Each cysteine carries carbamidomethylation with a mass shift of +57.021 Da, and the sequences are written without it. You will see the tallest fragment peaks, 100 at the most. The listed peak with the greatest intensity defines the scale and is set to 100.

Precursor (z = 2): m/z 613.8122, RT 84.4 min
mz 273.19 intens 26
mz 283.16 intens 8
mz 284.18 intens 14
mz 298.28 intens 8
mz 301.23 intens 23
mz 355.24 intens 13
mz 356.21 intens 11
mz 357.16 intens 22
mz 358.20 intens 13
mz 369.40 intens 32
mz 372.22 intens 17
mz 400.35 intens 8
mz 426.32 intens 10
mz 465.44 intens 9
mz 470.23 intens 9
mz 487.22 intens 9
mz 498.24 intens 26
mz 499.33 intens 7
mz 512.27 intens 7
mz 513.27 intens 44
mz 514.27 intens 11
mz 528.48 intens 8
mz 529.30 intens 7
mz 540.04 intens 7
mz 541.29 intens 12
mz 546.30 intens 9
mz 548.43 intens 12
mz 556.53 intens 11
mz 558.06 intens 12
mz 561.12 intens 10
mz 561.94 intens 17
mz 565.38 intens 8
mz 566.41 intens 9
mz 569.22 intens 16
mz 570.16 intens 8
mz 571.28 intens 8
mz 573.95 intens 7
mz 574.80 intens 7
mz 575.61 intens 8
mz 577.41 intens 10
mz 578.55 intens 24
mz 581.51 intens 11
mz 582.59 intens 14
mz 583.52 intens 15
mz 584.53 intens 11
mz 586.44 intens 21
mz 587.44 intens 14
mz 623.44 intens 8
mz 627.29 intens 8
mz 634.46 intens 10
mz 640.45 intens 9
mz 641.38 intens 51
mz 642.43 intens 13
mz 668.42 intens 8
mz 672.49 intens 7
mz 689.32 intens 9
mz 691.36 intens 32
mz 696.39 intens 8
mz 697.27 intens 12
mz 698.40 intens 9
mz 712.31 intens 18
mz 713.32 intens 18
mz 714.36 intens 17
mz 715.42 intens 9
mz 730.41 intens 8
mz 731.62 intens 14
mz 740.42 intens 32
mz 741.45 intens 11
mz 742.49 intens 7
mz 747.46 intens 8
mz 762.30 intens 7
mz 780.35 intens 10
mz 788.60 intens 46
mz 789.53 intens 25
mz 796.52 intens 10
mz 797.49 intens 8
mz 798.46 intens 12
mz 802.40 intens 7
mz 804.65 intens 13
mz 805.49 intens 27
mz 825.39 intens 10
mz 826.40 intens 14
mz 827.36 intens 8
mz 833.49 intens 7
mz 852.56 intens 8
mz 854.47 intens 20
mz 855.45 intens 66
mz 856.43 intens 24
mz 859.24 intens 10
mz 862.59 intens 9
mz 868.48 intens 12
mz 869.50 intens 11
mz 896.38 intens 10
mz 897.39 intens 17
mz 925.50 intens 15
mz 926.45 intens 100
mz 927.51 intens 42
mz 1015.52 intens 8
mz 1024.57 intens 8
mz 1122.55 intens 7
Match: NWADVQSQLR(+10), confident
Calculated mass: 1225.6079 Da; Share of listed intensity explained: 39%; Bond coverage: 7 of 9; Taxon: Homo sapiens; Measured neutral mass: 1225.610 Da; Order taken from the database: N1-W2, L9-R10
Fragment matches: y8 at 926.45 | y7 at 855.45 | y5 at 641.38 | y4 at 513.27 | y8 M+1 at 927.51 | y6 at 740.42 | a2 at 273.19 | y7 M+1 at 856.43 | b2 at 301.23 | b3 at 372.22 | b5-NH3 at 569.22 | b2-NH3 at 284.18 | y5 M+1 at 642.43 | b3-NH3 at 355.24 | b6-NH3 at 697.27 | y6 M+1 at 741.45 | y4 M+1 at 514.27 | y3 at 426.32 | b4 at 487.22 | b4-NH3 at 470.23 | b2-H2O at 283.16 | b6-H2O at 696.39 | b9-H2O at 1024.57 | y5-H2O at 623.44 | b5-NH3 M+1 at 570.16 | y2 at 298.28

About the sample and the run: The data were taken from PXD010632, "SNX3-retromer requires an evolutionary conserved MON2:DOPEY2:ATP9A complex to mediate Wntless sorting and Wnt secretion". The sample was prepared from Homo sapiens. Experimental condition: strain: RPE-1; material: cell lysate; extract: GFP nanotrap immunoprecipitation; silac channels: GFP (light), GFP-SNX3 (medium), GFP-SNX12 (heavy). Enzyme used for proteolysis: trypsin. Mass spectrometer LTQ Orbitrap Velos, fragmentation CID. The fragment scans are low resolution (about ±0.5 m/z).